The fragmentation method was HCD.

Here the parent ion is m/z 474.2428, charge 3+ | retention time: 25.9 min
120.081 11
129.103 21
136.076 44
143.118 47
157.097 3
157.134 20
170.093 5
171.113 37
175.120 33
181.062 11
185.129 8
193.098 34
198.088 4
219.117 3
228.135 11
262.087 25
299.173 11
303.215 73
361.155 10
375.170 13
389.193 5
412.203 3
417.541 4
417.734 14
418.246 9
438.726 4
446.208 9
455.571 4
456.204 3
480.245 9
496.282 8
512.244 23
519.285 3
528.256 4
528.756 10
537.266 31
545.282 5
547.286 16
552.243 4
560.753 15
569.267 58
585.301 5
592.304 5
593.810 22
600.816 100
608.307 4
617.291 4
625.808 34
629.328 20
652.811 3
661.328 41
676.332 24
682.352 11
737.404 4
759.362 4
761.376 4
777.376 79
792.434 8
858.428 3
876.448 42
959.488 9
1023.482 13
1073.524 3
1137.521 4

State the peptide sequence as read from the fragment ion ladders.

The precursor ion (m/z 474.2428, charge 3+) has a neutral mass of 1419.707 Da.

The y ladder begins at 19.018 (water plus a proton) and is read from the C-terminus:
y1 175.120: +156.102 = R
y2 303.215: +128.095 = K
y3 418.246: +115.031 = D
y4 547.286: +129.040 = E
y5 676.332: +129.046 = E
y6 777.376: +101.044 = T
y7 876.448: +99.072 = V
y8 1023.482: +147.034 = M(+15.99)
y9 1137.521: +114.039 = N
Delta (MH+ - last y): 283.19 = a gap of unknown composition

b ions in order from the N-terminus, measured from a proton (1.007):
b2 171.113: +170.106 = a gap consistent with A + V, or G + L/I
b(n) 545.282: +374.169 = a gap of unknown composition

Given the precursor mass, the b ion at 171.113 and the y ion at 1137.521 break bonds that are 113.09 apart: L/I

Sequence with mass gaps: <gap 170.106>LNM[Oxidation]VTEEDKR. Mass does not tell L from I, so L stands for either.

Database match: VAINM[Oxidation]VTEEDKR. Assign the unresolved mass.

- VA: calculated 170.106, observed 170.106
Its calculated mass is 1419.703 Da, and the precursor gives 1419.707.

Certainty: 99%
Assignments: 143.118 a2, 157.134 internal-AI-CO, 171.113 b2, 175.120 y1, 185.129 internal-AI, 228.135 internal-IN, 262.087 internal-NM[Oxidation], 299.173 internal-AIN, 303.215 y2, 361.155 internal-NM[Oxidation]V, 375.170 internal-INM[Oxidation], 389.193 y6++, 417.541 y10+++, 418.246 y3, 438.726 y7++, 446.208 internal-AINM[Oxidation], 480.245 y8-CH4SO++, 512.244 y8++, 528.256 b5-NH3, 537.266 y9-CH4SO++, 545.282 b5, 547.286 y4, 560.753 y9-NH3++, 569.267 y9++, 593.810 y10-CH4SO++, 617.291 y10-NH3++, 625.808 y10++, 629.328 y11-CH4SO++, 652.811 y11-NH3++, 661.328 y11++, 676.332 y5, 759.362 y6-H2O, 777.376 y6, 858.428 y7-H2O, 876.448 y7, 959.488 y8-CH4SO, 1023.482 y8, 1073.524 y9-CH4SO, 1137.521 y9